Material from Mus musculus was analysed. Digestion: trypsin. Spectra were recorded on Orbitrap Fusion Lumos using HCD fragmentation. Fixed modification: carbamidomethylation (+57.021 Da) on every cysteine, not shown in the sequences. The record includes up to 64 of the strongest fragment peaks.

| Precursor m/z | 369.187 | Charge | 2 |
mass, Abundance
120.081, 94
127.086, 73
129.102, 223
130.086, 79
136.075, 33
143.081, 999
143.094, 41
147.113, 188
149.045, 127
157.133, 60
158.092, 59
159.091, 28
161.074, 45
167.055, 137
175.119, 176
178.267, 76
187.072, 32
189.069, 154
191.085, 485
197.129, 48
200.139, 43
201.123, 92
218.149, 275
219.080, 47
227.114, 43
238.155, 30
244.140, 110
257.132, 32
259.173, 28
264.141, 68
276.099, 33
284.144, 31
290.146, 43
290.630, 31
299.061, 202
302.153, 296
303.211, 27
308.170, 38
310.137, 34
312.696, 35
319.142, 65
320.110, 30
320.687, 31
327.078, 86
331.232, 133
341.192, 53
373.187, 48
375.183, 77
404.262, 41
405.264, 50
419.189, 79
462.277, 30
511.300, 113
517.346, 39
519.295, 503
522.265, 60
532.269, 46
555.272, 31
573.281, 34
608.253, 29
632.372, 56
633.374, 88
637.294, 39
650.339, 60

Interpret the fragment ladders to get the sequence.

The precursor sits at m/z 369.187 with charge 2+, so the neutral mass is 736.359 Da.

y series | from C-terminus | start H2O + H+ (19.018):
y1 147.113: +128.095 = K
y2 218.149: +71.036 = A
y3 331.232: +113.083 = L/I
y4 462.277: +131.045 = M
y5 519.295: +57.018 = G
y6 650.339: +131.044 = M
Remaining mass between the last y ion and MH+: 87.03 = S

b series, N-terminal end first, starting from the mass of a proton (1.007):
b2 219.080: +218.073 = maybe A + M(+15.99), or M + S; order not shown
b3 276.099: +57.019 = G

The match is SMGMLAK (calculated mass 736.361 Da). These steps cannot tell L from I.

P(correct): 99%
Explained peaks:
y1-H2O 129.102
y1-NH3 130.086
y1 147.113
a2 191.085
y2-H2O 200.139
y2-NH3 201.123
y2 218.149
b2 219.080
b3 276.099
int(GML) 302.153
int(MGM) 320.110
y3 331.232
int(GMLA) 373.187
y4 462.277
y5 519.295
y6 650.339